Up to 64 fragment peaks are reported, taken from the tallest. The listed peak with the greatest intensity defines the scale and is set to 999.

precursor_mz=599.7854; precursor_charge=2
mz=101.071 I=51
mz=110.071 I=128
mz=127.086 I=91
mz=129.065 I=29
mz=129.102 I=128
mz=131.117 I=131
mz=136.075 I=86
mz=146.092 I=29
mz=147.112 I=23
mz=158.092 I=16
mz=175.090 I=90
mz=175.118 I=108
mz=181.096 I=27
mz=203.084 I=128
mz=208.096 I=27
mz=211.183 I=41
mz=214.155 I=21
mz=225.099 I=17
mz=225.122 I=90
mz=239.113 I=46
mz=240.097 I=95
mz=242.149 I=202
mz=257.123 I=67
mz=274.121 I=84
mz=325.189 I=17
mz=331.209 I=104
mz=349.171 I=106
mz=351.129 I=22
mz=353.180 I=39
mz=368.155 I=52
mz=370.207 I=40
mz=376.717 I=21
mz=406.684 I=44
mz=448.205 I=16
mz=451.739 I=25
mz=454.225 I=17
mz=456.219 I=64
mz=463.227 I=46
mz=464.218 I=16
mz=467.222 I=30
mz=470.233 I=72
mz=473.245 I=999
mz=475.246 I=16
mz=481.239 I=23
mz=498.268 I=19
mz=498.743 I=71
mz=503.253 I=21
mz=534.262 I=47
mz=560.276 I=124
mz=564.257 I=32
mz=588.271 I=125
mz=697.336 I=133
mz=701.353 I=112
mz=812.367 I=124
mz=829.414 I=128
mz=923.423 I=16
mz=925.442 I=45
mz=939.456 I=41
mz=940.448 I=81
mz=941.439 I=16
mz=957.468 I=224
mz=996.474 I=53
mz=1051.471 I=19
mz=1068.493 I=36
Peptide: AMALDHGGDGVR
Reliability: confident, 99%
Also possible: none close
PTMs: none | Monoisotopic mass: 1197.5561 Da | Backbone bonds with an ion: 8 of 11 | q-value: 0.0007 | Residues whose order the peaks leave open: A1-M2, G8-D9, G10-V11
Peak annotations:
110.071 → immonium H
158.092 → y1-NH3
175.090 → a2
175.118 → y1
203.084 → b2
274.121 → b3
331.209 → y3
349.171 → y7++
406.684 → y8++
454.225 → y9-H2O++
463.227 → y9++
498.743 → y10++
503.253 → y5
560.276 → y6
697.336 → y7
812.367 → y8
925.442 → y9
996.474 → y10
Likely also present: IQQQLDPSNR (2+), giving b2 242.149, b3 370.207, y4 473.245, b4 498.268, y5 588.271, y6 701.353, y7 829.414, y8 957.468

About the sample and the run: Proteolysis: trypsin. Instrument: Q Exactive HF.